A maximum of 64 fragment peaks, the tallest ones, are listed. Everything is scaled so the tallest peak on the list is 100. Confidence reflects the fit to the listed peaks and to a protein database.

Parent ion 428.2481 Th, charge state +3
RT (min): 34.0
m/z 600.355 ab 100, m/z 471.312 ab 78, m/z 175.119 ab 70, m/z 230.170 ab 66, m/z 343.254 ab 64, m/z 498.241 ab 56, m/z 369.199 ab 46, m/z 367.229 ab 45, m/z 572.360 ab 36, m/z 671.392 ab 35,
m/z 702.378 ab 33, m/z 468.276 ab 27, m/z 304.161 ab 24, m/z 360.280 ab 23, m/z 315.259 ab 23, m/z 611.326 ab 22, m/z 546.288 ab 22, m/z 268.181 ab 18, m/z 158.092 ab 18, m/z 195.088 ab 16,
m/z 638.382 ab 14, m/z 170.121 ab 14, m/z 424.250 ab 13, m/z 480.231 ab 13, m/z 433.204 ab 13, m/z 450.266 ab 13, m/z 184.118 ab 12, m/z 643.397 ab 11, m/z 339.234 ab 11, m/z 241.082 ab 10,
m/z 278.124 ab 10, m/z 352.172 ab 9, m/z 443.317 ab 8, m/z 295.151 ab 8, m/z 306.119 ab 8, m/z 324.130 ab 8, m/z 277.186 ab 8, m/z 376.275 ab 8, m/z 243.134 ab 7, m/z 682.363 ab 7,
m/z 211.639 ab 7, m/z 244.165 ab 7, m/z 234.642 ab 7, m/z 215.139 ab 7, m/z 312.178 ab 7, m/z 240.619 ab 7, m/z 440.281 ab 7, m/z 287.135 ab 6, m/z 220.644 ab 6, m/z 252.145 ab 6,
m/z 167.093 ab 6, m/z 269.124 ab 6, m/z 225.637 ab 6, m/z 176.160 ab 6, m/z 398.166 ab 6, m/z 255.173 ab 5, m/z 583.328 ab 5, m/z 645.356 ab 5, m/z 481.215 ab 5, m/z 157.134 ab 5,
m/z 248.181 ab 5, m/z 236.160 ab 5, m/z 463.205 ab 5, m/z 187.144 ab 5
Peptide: (tmt)-HTIGVLEER [99%]
Molecular formula: C53[13C]4H96N15[15N]O17; Mass error: -1.5 ppm; Explained intensity: 34%; Bond coverage: 8 of 8; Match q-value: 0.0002; Measured neutral mass: 1281.722 Da; Order taken from the database: none
Matched peaks: {"158.092": "y1-NH3", "175.119": "y1", "184.118": "b1^2", "225.637": "b2-H2O^2", "230.170": "tag ion", "234.642": "b2^2", "287.135": "y2-NH3", "304.161": "y2", "339.234": "a1", "367.229": "b1", "433.204": "y3", "440.281": "a2", "450.266": "b2-H2O", "468.276": "b2", "546.288": "y4", "638.382": "b4", "645.356": "y5", "702.378": "y6"}

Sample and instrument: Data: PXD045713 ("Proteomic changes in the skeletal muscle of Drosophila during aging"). Source species: Drosophila melanogaster. Sample conditions: run type: fraction series; strain: w1118; material: thorax (skeletal muscle), male; mixed conditions: age 1 week and 8 weeks; fraction: 12. The peptides come from proteins digested with trypsin. Recorded with HCD fragmentation (instrument: Orbitrap Fusion).